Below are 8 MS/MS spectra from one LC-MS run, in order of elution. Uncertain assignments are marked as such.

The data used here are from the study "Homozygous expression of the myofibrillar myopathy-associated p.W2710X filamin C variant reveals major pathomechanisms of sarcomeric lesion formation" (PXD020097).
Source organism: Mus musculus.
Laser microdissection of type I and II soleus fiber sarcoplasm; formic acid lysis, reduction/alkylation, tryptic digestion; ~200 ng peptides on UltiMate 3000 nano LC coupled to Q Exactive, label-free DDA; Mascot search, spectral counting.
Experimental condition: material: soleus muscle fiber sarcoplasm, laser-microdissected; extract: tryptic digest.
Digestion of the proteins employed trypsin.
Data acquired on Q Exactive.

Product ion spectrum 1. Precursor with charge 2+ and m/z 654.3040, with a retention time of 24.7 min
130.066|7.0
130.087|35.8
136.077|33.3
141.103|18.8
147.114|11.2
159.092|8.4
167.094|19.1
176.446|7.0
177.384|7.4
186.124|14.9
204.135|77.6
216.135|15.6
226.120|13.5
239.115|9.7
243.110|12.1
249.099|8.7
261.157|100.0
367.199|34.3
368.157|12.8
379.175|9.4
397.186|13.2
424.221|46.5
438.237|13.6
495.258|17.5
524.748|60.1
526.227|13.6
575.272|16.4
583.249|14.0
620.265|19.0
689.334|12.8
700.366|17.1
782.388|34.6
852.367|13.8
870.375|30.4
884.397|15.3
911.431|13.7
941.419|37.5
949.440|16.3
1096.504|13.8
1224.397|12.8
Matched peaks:
mz,ion
147.11,y1+ +K
204.14,y2+ +G
367.20,y3+ +Y
438.24,y4+ +A
911.43,y7+ +E[+57.0215]TW
524.75,y8++ +H
575.27,y9++ +T
397.19,b4+
583.25,b5+ +E[+57.0215]
870.38,b7+ +TW
941.42,b8+ +A
130.09,y1-NH3+
186.12,y2-H2O+
379.18,b4-H2O+
852.37,b7-H2O+
239.12,int TH
526.23,int THE[+57.0215]T
136.08,immonium Y
159.09,immonium W
First choice: ASTHE[+57.0215]TWAYGK
Estimated confidence: 0.25
Competing matches: ASTHETWAYGK[+57.0215] - 0.05
Same sequence; the site is what is uncertain.

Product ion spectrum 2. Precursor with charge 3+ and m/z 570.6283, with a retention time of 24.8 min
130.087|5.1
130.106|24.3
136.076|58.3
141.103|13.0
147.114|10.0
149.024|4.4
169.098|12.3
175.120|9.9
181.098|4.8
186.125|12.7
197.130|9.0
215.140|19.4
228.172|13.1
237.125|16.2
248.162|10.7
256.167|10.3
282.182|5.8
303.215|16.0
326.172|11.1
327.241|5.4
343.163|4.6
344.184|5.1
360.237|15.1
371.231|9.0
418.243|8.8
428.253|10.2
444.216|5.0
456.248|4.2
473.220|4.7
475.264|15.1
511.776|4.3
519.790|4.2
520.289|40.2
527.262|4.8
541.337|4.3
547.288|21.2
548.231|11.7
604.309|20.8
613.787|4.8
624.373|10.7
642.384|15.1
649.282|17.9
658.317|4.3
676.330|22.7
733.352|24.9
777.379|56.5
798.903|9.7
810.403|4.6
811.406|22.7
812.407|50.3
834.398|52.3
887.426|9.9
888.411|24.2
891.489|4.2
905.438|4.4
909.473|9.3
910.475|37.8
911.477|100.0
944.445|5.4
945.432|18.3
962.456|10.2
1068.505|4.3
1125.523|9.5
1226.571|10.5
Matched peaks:
mz,ion
147.11,y1+ +K
303.22,y2+ +R
418.24,y3+ +D
547.29,y4+ +E
676.33,y5+ +E
777.38,y6+ +T
905.44,y7+ +Q
1068.51,y8+ +Y
428.25,b3+ +[+57.0215]-IKE
541.34,b4+ +L
642.38,b5+ +T
130.09,y1-NH3+
658.32,y5-H2O+
887.43,y7-H2O+
888.41,y7-NH3+
444.22,y7-H2O++
282.18,b2-NH3+
141.10,b2-H2O++
624.37,b5-H2O+
326.17,int ELT-H2O
344.18,int ELT
371.23,int KEL
136.08,immonium Y
First choice: [+57.0215]-IKELTYQTEEDRK
Estimated confidence: 0.45
Competing matches: IK[+57.0215]ELTYQTEEDRK - 0.25
Same sequence; the site is what is uncertain.

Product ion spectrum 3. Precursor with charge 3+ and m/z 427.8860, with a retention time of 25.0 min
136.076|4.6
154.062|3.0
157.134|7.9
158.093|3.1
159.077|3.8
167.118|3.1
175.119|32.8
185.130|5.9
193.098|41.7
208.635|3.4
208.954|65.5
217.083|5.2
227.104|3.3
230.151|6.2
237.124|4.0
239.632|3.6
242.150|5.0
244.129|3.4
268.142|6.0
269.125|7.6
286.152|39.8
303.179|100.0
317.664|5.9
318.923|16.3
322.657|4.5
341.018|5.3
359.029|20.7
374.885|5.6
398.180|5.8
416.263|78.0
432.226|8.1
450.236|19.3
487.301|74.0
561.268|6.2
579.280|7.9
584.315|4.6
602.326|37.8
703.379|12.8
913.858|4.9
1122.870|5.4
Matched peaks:
mz,ion
175.12,y1+ +R
303.18,y2+ +Q
416.26,y3+ +I
208.64,y3++
487.30,y4+ +A
602.33,y5+ +D
703.38,y6+ +T
159.08,b1+ +[+57.0215]-T
450.24,b3+ +KY
579.28,b4+ +E
398.18,b6++ +TD
158.09,y1-NH3+
286.15,y2-NH3+
584.32,y5-H2O+
432.23,b3-H2O+
561.27,b4-H2O+
157.13,int AI-CO
185.13,int AI
217.08,int TD
242.15,int IQ
136.08,immonium Y
First choice: [+57.0215]-TKYETDAIQR
Estimated confidence: 0.70

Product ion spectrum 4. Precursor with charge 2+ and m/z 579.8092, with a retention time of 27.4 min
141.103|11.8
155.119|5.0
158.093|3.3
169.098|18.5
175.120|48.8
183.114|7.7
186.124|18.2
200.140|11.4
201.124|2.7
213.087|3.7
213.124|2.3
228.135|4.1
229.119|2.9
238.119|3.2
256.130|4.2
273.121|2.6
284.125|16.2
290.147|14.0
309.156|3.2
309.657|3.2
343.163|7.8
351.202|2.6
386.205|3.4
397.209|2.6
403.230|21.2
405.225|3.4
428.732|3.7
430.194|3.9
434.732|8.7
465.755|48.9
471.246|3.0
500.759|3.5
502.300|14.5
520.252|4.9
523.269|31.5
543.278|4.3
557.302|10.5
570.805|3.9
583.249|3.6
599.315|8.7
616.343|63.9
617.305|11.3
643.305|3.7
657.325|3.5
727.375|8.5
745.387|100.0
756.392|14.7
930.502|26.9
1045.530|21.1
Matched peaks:
mz,ion
175.12,y1+ +R
290.15,y2+ +D
403.23,y3+ +L
502.30,y4+ +V
616.34,y5+ +N
745.39,y6+ +E
930.50,y7+ +K[+57.0215]
465.76,y7++
1045.53,y8+ +D
523.27,y8++
229.12,b2+ +LD
543.28,b4+ +K[+57.0215]E
657.33,b5+ +N
756.39,b6+ +V
158.09,y1-NH3+
273.12,y2-NH3+
386.21,y3-NH3+
599.32,y5-NH3+
727.38,y6-H2O+
397.21,b3-NH3+
201.12,a2+
570.81,p-H2O++
343.16,int ENV
430.19,int DK[+57.0215]E
First choice: LDK[+57.0215]ENVLDR
Estimated confidence: 0.75

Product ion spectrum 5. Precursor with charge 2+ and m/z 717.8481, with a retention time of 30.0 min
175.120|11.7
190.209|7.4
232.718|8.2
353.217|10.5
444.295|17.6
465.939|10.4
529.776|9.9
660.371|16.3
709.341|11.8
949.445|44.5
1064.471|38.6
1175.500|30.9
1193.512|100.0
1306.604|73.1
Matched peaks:
mz,ion
175.12,y1+ +R
444.30,y3+ +LK[+27.9949]
660.37,y5+ +SE
949.45,y7+ +EC[+57.0215]
1064.47,y8+ +D
1193.51,y9+ +E
1306.60,y10+ +L
1175.50,y9-H2O+
353.22,b3-H2O+
709.34,p-NH3++
First choice: KLEDEC[+57.0215]SELK[+27.9949]R
Estimated confidence: 0.85

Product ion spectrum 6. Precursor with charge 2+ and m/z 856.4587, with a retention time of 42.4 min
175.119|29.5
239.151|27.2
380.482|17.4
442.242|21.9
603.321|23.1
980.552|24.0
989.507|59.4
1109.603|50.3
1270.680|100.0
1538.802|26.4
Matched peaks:
mz,ion
175.12,y1+ +R
603.32,y5+
989.51,y9+
1270.68,y12+ +PAI
442.24,b3+ +[+57.0215]-VRE
980.55,b9+
1109.60,b10+ +E
1538.80,y14-NH3+
First choice: [+57.0215]-VREPAISAVEQTAQR
Estimated confidence: 0.35

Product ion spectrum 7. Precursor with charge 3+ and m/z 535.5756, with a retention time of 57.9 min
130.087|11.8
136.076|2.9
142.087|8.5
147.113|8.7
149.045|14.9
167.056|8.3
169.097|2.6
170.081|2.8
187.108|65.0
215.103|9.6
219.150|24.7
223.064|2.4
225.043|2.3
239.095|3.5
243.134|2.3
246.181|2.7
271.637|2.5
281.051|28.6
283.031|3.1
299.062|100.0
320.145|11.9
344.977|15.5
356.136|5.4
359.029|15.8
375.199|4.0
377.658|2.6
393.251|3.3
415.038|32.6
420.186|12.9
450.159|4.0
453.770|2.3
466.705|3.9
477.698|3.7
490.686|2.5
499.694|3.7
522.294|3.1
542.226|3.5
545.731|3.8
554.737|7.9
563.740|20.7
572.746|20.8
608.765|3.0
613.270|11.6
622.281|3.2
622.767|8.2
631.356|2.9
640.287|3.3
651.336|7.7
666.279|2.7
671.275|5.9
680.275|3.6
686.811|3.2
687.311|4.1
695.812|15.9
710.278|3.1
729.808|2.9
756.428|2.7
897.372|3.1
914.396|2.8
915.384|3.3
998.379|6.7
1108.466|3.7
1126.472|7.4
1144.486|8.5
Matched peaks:
mz,ion
147.11,y1+ +K
246.18,y2+ +V
393.25,y3+ +F
522.29,y4+ +E
651.34,y5+ +E
466.71,y7++ +D[+37.9469]K
1144.49,y9+ +PD
572.75,y9++
622.28,y10++ +V
695.81,y11++ +F
215.10,b2+ +DV
477.70,b8++
542.23,b9++ +E
680.28,b11++ +EF
729.81,b12++ +V
130.09,y1-NH3+
914.40,y7-H2O+
915.38,y7-NH3+
1126.47,y9-H2O+
563.74,y9-H2O++
613.27,y10-H2O++
686.81,y11-H2O++
671.28,b11-H2O++
187.11,a2+
687.31,y11-H2O++ isotope
First choice: DVFVPDDKEEFVK, carrying a calcium ion in place of two protons (+37.947 Da) at an undetermined site
Estimated confidence: 0.90

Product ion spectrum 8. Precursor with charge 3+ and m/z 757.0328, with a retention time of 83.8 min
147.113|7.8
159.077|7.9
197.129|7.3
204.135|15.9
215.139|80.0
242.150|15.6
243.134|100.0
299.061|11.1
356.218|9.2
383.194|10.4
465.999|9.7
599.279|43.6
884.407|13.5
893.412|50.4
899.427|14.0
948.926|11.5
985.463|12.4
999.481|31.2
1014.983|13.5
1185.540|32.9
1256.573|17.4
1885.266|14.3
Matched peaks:
mz,ion
147.11,y1+ +K
204.14,y2+ +G
599.28,y5+ +HEE
999.48,y9+
1185.54,y10+ +E[+57.0215]
1256.57,y11+ +A
893.41,y16++
243.13,b2+ +LE
356.22,b3+ +L
884.41,y16-H2O++
948.93,y17-NH3++
215.14,a2+
159.08,int SA
242.15,int LQ
First choice: LELQSALEEAE[+57.0215]ASLEHEEGK
Estimated confidence: 0.15
Competing matches: LELQSALEEAEASLE[+57.0215]HEEGK - 0.15
Same sequence; the site is what is uncertain.